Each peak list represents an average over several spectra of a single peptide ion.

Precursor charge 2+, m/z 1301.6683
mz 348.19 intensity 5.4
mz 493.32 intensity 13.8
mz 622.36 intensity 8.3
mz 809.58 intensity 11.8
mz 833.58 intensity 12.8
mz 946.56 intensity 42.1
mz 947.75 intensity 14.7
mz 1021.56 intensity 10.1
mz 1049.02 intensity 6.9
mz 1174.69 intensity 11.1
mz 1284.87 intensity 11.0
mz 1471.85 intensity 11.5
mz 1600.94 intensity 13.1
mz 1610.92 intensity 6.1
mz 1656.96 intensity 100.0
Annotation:
1656.96 → y15
809.58 → b7
946.56 → b8 +H
1174.69 → b10 +PM
1471.85 → b13 +LIA
1600.94 → b14 +E
947.75 → b8+i
Putative peptide: LLINPEEHPMLIAEPSTNTAQQR
ID confidence: 60%
Also possible: anything else, 40%

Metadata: Origin (species): Zea mays. Fragmentation by HCD. Fragments were measured at unit resolution, so match them within 0.5 m/z.